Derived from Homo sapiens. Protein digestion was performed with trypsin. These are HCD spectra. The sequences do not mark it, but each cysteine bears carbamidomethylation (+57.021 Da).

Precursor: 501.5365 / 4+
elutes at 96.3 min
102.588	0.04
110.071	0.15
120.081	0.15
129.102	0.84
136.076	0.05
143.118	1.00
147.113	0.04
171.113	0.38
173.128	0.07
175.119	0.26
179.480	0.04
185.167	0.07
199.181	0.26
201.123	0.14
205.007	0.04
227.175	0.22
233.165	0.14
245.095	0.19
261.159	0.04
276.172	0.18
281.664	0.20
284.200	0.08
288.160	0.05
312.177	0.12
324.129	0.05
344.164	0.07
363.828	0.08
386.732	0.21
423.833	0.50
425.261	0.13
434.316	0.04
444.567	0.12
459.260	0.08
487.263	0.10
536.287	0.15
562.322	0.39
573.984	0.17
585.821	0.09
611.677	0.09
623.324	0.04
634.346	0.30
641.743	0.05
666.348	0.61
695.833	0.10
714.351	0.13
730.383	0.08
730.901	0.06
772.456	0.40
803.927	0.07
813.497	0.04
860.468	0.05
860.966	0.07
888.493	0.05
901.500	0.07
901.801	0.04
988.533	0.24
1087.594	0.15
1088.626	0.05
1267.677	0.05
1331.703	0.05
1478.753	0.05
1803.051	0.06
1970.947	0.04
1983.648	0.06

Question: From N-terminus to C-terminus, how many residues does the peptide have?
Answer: 17 residues in total.

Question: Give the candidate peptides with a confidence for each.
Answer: AVILFKPM[+15.9949]VSEPIHIHR
Estimated confidence: 0.99

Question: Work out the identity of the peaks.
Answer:
mz,ion
110.07,imm H
120.08,imm F
143.12,a2
171.11,b2
175.12,y1
199.18,internal-IL-CO
227.18,internal-IL
233.17,internal-LF-CO
245.10,internal-PM[+15.9949]
261.16,internal-LF
276.17,internal-FK
281.66,y4(2+)
284.20,b3
312.18,y2
344.16,internal-PM[+15.9949]V
386.73,y6(2+)
425.26,y3
444.57,y11(3+)
487.26,y12(3+)
536.29,y13(3+)
562.32,y4
573.98,y14(3+)
611.68,y15(3+)
634.35,y11-CH4SO(2+)
666.35,y11(2+)
772.46,y6
803.93,y13(2+)
860.47,y14(2+)
860.97,y14(2+) isotope
901.50,y7
988.53,y8
1087.59,y9

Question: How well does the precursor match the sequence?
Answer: m/z (calc) = 501.5369; error = -0.9 ppm.

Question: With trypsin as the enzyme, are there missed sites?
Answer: No site was missed.

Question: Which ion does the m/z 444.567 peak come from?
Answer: mz=444.567; ion=y11(3+); description=the last 11 residues (PMVSEPIHIHR), charge 3+